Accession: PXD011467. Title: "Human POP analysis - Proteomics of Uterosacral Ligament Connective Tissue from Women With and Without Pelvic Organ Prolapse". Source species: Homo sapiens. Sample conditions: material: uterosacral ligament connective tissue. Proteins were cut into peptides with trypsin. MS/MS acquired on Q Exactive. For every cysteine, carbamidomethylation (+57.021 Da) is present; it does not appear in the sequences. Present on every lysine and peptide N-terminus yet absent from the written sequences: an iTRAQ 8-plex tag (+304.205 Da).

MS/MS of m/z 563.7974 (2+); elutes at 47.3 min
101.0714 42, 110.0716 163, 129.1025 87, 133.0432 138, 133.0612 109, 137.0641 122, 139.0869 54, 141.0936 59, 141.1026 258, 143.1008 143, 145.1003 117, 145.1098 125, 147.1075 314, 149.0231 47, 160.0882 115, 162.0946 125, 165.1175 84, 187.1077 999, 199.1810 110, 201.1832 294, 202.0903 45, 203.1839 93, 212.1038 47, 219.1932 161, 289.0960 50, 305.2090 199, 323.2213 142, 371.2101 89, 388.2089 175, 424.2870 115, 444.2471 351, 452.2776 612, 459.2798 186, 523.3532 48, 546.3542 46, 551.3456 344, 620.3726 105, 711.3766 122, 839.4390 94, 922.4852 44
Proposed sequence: FVCQTPA, probability 98%
Elemental formula: C43[13C]7H79N12[15N]O14S
Theoretical neutral mass: 1125.5795 Da
Explained intensity: 42%
Protein match: Collagen alpha-1(XIV) chain (COL14A1, Q05707)
Location: 149-155
Ion assignments: y2 = 187.1077; b1 = 452.2776; b2 = 551.3456; intact tag = 305.2090; immonium C(cam) = 133.0432; b3 = 711.3766; a1 = 424.2870; b4 = 839.4390; a2 = 523.3532; b5-H2O = 922.4852; immonium Q = 101.0714